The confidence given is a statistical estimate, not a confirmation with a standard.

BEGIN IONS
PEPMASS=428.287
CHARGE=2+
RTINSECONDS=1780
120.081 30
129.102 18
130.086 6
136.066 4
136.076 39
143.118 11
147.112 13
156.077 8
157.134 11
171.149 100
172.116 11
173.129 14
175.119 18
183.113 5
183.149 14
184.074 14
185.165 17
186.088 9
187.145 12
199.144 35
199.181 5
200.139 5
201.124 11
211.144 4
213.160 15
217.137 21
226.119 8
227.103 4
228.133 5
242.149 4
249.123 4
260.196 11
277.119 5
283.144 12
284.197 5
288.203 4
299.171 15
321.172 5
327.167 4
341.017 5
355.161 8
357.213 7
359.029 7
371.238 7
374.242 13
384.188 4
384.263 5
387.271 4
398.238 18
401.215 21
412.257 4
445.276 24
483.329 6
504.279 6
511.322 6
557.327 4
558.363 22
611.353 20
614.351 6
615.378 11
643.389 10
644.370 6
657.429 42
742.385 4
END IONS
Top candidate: VVVLANIK, 99%
PTMs: none | Elemental formula: C40H74N10O10 | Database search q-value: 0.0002 | Observed mass: 854.559 Da | Specificity: one end was not made by the enzyme
Peak labels: 147.112 (y1), 260.196 (y2), 374.242 (y3), 445.276 (y4), 558.363 (y5), 657.429 (y6), 199.144 (b2), 129.102 (y1-18), 130.086 (y1-17), 357.213 (y3-17), 171.149 (a2), 284.197 (int VLA), 299.171 (int LAN), 398.238 (int VLAN), 412.257 (int LANI)

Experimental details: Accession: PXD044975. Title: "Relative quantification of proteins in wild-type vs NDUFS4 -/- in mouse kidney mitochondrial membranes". The sample was sourced from Mus musculus. enzyme=trypsin. Fragment spectra were generated by HCD and measured on Q Exactive HF.